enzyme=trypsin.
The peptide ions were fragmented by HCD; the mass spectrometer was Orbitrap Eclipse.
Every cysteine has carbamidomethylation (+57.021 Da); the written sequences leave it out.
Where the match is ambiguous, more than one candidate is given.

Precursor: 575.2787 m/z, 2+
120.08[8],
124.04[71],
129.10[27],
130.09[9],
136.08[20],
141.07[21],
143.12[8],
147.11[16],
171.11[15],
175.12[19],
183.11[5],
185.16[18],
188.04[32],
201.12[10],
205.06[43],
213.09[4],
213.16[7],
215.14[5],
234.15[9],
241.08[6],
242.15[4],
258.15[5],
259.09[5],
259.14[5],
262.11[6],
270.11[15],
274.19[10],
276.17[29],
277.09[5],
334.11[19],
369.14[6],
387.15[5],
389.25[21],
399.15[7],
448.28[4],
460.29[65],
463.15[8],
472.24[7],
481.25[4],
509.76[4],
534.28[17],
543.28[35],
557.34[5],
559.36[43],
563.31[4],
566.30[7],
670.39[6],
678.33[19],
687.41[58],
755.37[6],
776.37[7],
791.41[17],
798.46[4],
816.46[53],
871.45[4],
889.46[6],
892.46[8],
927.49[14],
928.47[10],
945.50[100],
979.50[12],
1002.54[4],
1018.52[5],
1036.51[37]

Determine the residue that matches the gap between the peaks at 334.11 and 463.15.
The step is 129.04; glutamate (E) has residue mass 129.04 and matches it.

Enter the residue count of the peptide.
The peptide is 10 residues long.

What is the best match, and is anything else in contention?
- GM[Oxidation]EEQVAITR, 0.99

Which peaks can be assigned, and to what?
{"175.12": "y1", "276.17": "y2", "389.25": "y3", "460.29": "y4", "559.36": "y5", "687.41": "y6", "816.46": "y7", "945.50": "y8", "205.06": "b2", "334.11": "b3", "463.15": "b4", "259.14": "y2-17", "670.39": "y6-17", "927.49": "y8-18", "928.47": "y8-17", "141.07": "b2-64", "270.11": "b3-64", "399.15": "b4-64", "543.28": "p-64^2+", "215.14": "int(IT)"}
Probable co-eluting peptide: IGSTIDDTISK (2+), giving y1 147.11, b2 171.11, y2 234.15, y4 448.28, y6 678.33, y7 791.41, y8 892.46, y9 979.50, y10 1036.51